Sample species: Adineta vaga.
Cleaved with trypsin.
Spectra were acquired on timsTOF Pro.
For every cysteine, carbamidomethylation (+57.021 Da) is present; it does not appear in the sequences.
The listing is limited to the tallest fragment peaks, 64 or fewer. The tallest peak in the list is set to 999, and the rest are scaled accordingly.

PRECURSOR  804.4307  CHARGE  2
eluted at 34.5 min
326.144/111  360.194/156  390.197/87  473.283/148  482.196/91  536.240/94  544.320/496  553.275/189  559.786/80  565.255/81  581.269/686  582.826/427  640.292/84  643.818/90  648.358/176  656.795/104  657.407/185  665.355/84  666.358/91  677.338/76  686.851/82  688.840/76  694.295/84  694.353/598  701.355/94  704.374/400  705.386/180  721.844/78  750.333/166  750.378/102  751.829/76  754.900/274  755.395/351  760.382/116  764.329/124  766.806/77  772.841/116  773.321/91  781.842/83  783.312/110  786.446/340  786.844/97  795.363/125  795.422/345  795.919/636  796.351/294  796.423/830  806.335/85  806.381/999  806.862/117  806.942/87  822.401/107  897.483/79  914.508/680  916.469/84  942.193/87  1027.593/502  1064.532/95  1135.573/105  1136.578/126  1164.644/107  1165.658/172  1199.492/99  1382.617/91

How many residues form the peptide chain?
Residue count: 14.

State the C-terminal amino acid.
Arginine (R)

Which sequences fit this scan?
1. VTNEHIQELALGQR - 99%

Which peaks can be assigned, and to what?
ion	m/z
y(3)+	360.194
y(4)+	473.283
internal TNEH	482.196
y(5)+	544.320
a(5)+	553.275
b(10)-NH3++	559.786
b(5)+	581.269
y(10)++	582.826
y(6)+	657.407
a(6)+	666.358
b(6)-NH3+	677.338
b(6)+	694.353
y(12)++	704.374
y(13)++	754.900
y(13)++ M+1	755.395
y(7)+	786.446
prec-H2O++	795.422
prec-NH3++	795.919
prec-NH3++ M+1	796.423
b(7)+	822.401
y(8)-NH3+	897.483
y(8)+	914.508
y(9)+	1027.593
b(9)+	1064.532
b(10)+	1135.573
b(10)+ M+1	1136.578
y(10)+	1164.644

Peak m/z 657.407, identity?
mz=657.407; ion=y(6)+; description=the last 6 residues (LALGQR), charge 1+

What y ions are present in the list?
y3, y4, y5, y6, y7, y8, y9, y10, y12 and y13.